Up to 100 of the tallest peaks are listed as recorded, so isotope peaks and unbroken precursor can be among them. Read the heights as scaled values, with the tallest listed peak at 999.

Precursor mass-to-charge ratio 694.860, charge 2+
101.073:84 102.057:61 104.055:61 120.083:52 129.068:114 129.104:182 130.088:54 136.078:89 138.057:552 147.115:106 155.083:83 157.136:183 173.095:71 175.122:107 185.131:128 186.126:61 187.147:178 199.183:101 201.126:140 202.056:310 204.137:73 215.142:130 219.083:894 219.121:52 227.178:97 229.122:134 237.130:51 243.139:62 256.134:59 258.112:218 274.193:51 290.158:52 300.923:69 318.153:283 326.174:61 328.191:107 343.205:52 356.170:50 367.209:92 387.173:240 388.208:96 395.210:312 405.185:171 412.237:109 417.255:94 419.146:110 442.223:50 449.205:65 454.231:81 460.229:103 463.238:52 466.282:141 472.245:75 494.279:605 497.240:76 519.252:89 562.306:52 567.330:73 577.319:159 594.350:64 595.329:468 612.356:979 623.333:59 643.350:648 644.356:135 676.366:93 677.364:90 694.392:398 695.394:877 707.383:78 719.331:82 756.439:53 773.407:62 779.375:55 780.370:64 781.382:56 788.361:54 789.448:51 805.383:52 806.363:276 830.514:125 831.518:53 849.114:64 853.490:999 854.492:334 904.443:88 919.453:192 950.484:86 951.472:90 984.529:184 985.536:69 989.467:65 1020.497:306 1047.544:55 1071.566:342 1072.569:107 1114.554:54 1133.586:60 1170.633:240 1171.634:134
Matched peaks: y1 +K 147.115, y4 +GNV 417.255, y6 +PE 643.350, y7 +L 756.439, y8 +P 853.490, y9 +M 984.529, y10 +S 1071.566, y11 +V 1170.633, b2 +AM(+15.99) 219.083, b3 +V 318.153, b4 +S 405.185, y1-18 129.104, y1-17 130.088, y3-17 343.205, b2-64 155.083, b4-18 387.173, a3 290.158, internal PEGNV 497.240, imm(E) 102.057, imm(M) 104.055, y6 iso1 644.356, y8 iso1 854.492, y9 iso1 985.536, y10 iso1 1072.569, y11 iso1 1171.634
Peptide call: AM(+15.99)VSMPLPEGNVK
Conf.: 99%
Mods: oxidation on M2
Molecular formula: C59H101N15O19S2
Bond coverage: 8 of 12
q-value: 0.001
From protein: UDP-N-acetylglucosamine 1-carboxyvinyltransferase (murAB, A0A1D2LBL5)
Location: 80-92
Observed mass: 1387.705 Da

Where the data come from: Recorded for this sample: material: bacterial cells; medium: meat simulation medium; time: exponential growth phase. Digest: trypsin. The instrument in this experiment was Q Exactive HF-X; ions were fragmented by HCD.